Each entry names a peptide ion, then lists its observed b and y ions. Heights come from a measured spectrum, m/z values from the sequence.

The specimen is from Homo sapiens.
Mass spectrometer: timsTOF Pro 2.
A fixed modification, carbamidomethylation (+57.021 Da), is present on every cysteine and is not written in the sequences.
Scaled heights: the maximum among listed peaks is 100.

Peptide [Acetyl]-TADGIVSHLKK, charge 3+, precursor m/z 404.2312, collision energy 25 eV
m/z=275.208, ab=20, ann=y2
m/z=356.229, ab=100, ann=y6^2
m/z=388.292, ab=20, ann=y3
m/z=441.282, ab=80, ann=y8^2
m/z=525.351, ab=39, ann=y4
m/z=612.383, ab=77, ann=y5
m/z=711.451, ab=48, ann=y6

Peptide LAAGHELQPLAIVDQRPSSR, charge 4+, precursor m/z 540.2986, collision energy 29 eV
m/z=365.701, ab=100, ann=y6^2
m/z=410.719, ab=37, ann=b8^2
m/z=446.236, ab=9, ann=y4
m/z=472.749, ab=56, ann=y8^2
m/z=529.291, ab=49, ann=y9^2
m/z=551.306, ab=38, ann=b11^2
m/z=564.810, ab=53, ann=y10^2
m/z=579.289, ab=31, ann=b6
m/z=621.352, ab=45, ann=y11^2
m/z=669.878, ab=73, ann=y12^2
m/z=733.907, ab=36, ann=y13^2
m/z=820.431, ab=31, ann=b8
m/z=1057.575, ab=25, ann=y9

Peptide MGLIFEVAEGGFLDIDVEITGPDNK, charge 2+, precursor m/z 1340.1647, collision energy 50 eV
m/z=473.235, ab=79, ann=y4
m/z=530.257, ab=57, ann=y5
m/z=631.305, ab=54, ann=y6
m/z=691.348, ab=18, ann=b6
m/z=744.389, ab=20, ann=y7
m/z=790.417, ab=18, ann=b7
m/z=873.431, ab=41, ann=y8
m/z=972.500, ab=46, ann=y9
m/z=990.496, ab=100, ann=b9
m/z=1047.518, ab=20, ann=b10
m/z=1087.527, ab=18, ann=y10
m/z=1251.608, ab=66, ann=b12
m/z=1315.638, ab=84, ann=y12
m/z=1364.692, ab=43, ann=b13
m/z=1428.722, ab=38, ann=y13
m/z=1575.790, ab=86, ann=y14
m/z=1632.812, ab=61, ann=y15
m/z=1689.833, ab=36, ann=y16

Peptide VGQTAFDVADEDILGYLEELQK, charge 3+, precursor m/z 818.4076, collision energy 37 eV
m/z=517.298, ab=100, ann=y4
m/z=604.309, ab=79, ann=b6
m/z=759.425, ab=67, ann=y6
m/z=818.409, ab=56, ann=y14^2
m/z=979.509, ab=21, ann=y8
m/z=1092.594, ab=44, ann=y9
m/z=1248.538, ab=47, ann=b12
m/z=1320.705, ab=40, ann=y11

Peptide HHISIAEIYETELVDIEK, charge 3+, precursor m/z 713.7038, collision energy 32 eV
m/z=276.155, ab=54, ann=y2
m/z=294.666, ab=19, ann=b5^2
m/z=389.239, ab=44, ann=y3
m/z=394.706, ab=46, ann=b7^2
m/z=451.248, ab=46, ann=b8^2
m/z=475.241, ab=19, ann=b4
m/z=504.266, ab=23, ann=y4
m/z=532.780, ab=19, ann=b9^2
m/z=588.325, ab=87, ann=b5
m/z=597.301, ab=75, ann=b10^2
m/z=603.335, ab=31, ann=y5
m/z=716.419, ab=81, ann=y6
m/z=788.405, ab=63, ann=b7
m/z=845.461, ab=40, ann=y7
m/z=876.451, ab=100, ann=y15^2
m/z=901.489, ab=21, ann=b8
m/z=946.509, ab=21, ann=y8
m/z=1075.552, ab=67, ann=y9
m/z=1238.615, ab=54, ann=y10

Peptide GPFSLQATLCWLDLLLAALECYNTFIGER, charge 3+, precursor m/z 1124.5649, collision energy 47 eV
m/z=361.183, ab=76, ann=y3
m/z=474.267, ab=33, ann=y4
m/z=502.266, ab=39, ann=b5
m/z=621.336, ab=71, ann=y5
m/z=701.362, ab=100, ann=b7
m/z=722.383, ab=17, ann=y6
m/z=802.409, ab=15, ann=b8
m/z=828.906, ab=89, ann=y14^2
m/z=836.426, ab=15, ann=y7
m/z=915.493, ab=15, ann=b9
m/z=999.489, ab=32, ann=y8
m/z=1149.085, ab=18, ann=y19^2
m/z=1288.563, ab=35, ann=y10
m/z=1401.647, ab=61, ann=y11
m/z=1489.714, ab=32, ann=b13
m/z=1657.833, ab=58, ann=y28^2

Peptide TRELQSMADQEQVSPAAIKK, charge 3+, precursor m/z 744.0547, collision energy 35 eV
m/z=275.208, ab=28, ann=y2
m/z=357.729, ab=31, ann=y7^2
m/z=387.199, ab=29, ann=b3
m/z=459.229, ab=54, ann=b8^2
m/z=471.293, ab=100, ann=y9^2
m/z=500.283, ab=32, ann=b4
m/z=516.743, ab=32, ann=b9^2
m/z=535.814, ab=39, ann=y10^2
m/z=580.772, ab=83, ann=b10^2
m/z=599.843, ab=14, ann=y11^2
m/z=627.419, ab=90, ann=y6
m/z=628.341, ab=32, ann=b5
m/z=645.293, ab=54, ann=b11^2
m/z=692.875, ab=46, ann=y13^2
m/z=709.322, ab=60, ann=b12^2
m/z=714.451, ab=83, ann=y7
m/z=715.373, ab=43, ann=b6
m/z=801.911, ab=15, ann=y15^2
m/z=802.373, ab=32, ann=b14^2
m/z=813.519, ab=62, ann=y8
m/z=846.414, ab=40, ann=b7
m/z=917.451, ab=58, ann=b8
m/z=941.578, ab=36, ann=y9
m/z=1032.478, ab=15, ann=b9
m/z=1042.526, ab=38, ann=b19^2
m/z=1070.620, ab=46, ann=y10
m/z=1160.536, ab=31, ann=b10
m/z=1289.579, ab=56, ann=b11
m/z=1313.706, ab=47, ann=y12
m/z=1417.638, ab=32, ann=b12

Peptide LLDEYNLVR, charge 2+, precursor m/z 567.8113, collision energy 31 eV
m/z=274.187, ab=71, ann=y2
m/z=342.202, ab=14, ann=b3
m/z=387.271, ab=28, ann=y3
m/z=471.245, ab=31, ann=b4
m/z=501.314, ab=64, ann=y4
m/z=664.378, ab=45, ann=y5
m/z=748.351, ab=50, ann=b6
m/z=793.420, ab=29, ann=y6
m/z=908.447, ab=100, ann=y7
m/z=1021.531, ab=53, ann=y8

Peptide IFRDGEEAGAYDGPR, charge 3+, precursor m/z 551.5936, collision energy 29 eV
m/z=272.172, ab=9, ann=y2
m/z=304.145, ab=13, ann=y5^2
m/z=329.193, ab=100, ann=y3
m/z=359.680, ab=6, ann=b6^2
m/z=368.175, ab=6, ann=y7^2
m/z=403.693, ab=5, ann=y8^2
m/z=417.261, ab=8, ann=b3
m/z=424.201, ab=14, ann=b7^2
m/z=444.220, ab=83, ann=y4
m/z=459.719, ab=11, ann=b8^2
m/z=468.215, ab=4, ann=y9^2
m/z=488.230, ab=7, ann=b9^2
m/z=523.749, ab=2, ann=b10^2
m/z=532.288, ab=12, ann=b4
m/z=561.247, ab=6, ann=y11^2
m/z=589.309, ab=12, ann=b5
m/z=605.280, ab=6, ann=b11^2
m/z=607.283, ab=99, ann=y5
m/z=678.321, ab=24, ann=y6
m/z=696.811, ab=19, ann=y13^2
m/z=718.352, ab=41, ann=b6
m/z=735.342, ab=91, ann=y7
m/z=770.345, ab=18, ann=y14^2
m/z=806.379, ab=22, ann=y8
m/z=847.394, ab=37, ann=b7
m/z=918.432, ab=14, ann=b8
m/z=935.422, ab=7, ann=y9
m/z=975.453, ab=29, ann=b9
m/z=1046.490, ab=26, ann=b10
m/z=1064.464, ab=7, ann=y10
m/z=1121.486, ab=4, ann=y11
m/z=1381.602, ab=1, ann=b13

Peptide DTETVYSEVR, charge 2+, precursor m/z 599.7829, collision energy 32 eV
m/z=217.082, ab=13, ann=b2
m/z=274.187, ab=20, ann=y2
m/z=346.124, ab=5, ann=b3
m/z=403.230, ab=23, ann=y3
m/z=447.172, ab=25, ann=b4
m/z=490.262, ab=45, ann=y4
m/z=546.241, ab=9, ann=b5
m/z=653.325, ab=100, ann=y5
m/z=752.394, ab=30, ann=y6
m/z=853.441, ab=16, ann=y7
m/z=982.484, ab=24, ann=y8

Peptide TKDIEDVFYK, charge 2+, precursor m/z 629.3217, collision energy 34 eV
m/z=230.150, ab=16, ann=b2
m/z=310.176, ab=61, ann=y2
m/z=345.177, ab=47, ann=b3
m/z=457.245, ab=78, ann=y3
m/z=458.261, ab=11, ann=b4
m/z=556.313, ab=37, ann=y4
m/z=587.304, ab=12, ann=b5
m/z=671.340, ab=33, ann=y5
m/z=702.330, ab=15, ann=b6
m/z=800.383, ab=53, ann=y6
m/z=801.399, ab=21, ann=b7
m/z=913.467, ab=37, ann=y7
m/z=948.467, ab=11, ann=b8
m/z=1028.494, ab=100, ann=y8
m/z=1111.531, ab=9, ann=b9
m/z=1156.589, ab=1, ann=y9

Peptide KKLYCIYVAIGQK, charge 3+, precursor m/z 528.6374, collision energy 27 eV
m/z=258.661, ab=69, ann=y5^2
m/z=308.195, ab=31, ann=y6^2
m/z=332.193, ab=64, ann=y3
m/z=445.277, ab=48, ann=y4
m/z=516.314, ab=100, ann=y5
m/z=533.345, ab=33, ann=b4
m/z=615.382, ab=33, ann=y6
m/z=693.375, ab=65, ann=b5
m/z=778.446, ab=29, ann=y7
m/z=806.459, ab=33, ann=b6
m/z=891.530, ab=36, ann=y8
m/z=969.523, ab=57, ann=b7

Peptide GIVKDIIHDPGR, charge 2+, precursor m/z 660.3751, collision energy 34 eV
m/z=329.193, ab=97, ann=y3
m/z=444.220, ab=12, ann=y4
m/z=513.303, ab=39, ann=b5
m/z=581.279, ab=77, ann=y5
m/z=626.387, ab=53, ann=b6
m/z=694.363, ab=100, ann=y6
m/z=739.471, ab=24, ann=b7
m/z=876.530, ab=23, ann=b8
m/z=922.474, ab=25, ann=y8
m/z=991.557, ab=71, ann=b9
m/z=1050.569, ab=11, ann=y9